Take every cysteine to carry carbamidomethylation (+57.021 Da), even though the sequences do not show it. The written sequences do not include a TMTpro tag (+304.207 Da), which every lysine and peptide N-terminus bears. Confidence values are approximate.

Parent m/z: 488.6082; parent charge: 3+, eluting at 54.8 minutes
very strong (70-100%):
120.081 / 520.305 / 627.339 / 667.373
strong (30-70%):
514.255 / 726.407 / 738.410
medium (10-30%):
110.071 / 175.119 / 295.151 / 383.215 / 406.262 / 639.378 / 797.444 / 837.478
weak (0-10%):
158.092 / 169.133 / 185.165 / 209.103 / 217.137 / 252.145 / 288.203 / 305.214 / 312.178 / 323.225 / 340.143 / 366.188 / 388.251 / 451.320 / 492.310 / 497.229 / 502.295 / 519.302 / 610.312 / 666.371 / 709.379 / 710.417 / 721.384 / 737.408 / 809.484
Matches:
1) TNFAVLMAHR	0.99
PTMs: only the fixed ones; Molecular formula: C59[13C]7H107N17[15N]2O16S; Calculated monoisotopic mass: 1462.8039 Da; Bonds covered: 9 of 9; From protein: Adhesion G protein-coupled receptor L1 (Adgrl1, O88917); Protein's organism: Rattus norvegicus; Precursor neutral mass: 1462.803 Da; Cleavage: one end was not made by the enzyme; Order taken from the database: none
Interpreted peaks: 120.081 is immonium F, 520.305 is b2, 667.373 is b3, 627.339 is y5, 738.410 is b4, 514.255 is y4, 726.407 is y6, 175.119 is y1, 639.378 is a3, 383.215 is y3, 837.478 is b5, 110.071 is immonium H, 797.444 is y7, 406.262 is b1, 295.151 is y2-NH3, 710.417 is a4, 312.178 is y2, 610.312 is y5-NH3, 366.188 is y3-NH3, 305.214 is intact tag, 492.310 is a2, 497.229 is y4-NH3, 209.103 is int(AH), 158.092 is y1-NH3, 721.384 is b4-NH3, 502.295 is b2-H2O, 809.484 is a5, 340.143 is int(MAH), 709.379 is y6-NH3

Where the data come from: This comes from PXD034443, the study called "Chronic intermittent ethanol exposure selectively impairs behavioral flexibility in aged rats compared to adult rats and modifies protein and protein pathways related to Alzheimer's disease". This sample is of Rattus norvegicus origin. Protein digestion was performed with trypsin. Which instrument? Q Exactive HF.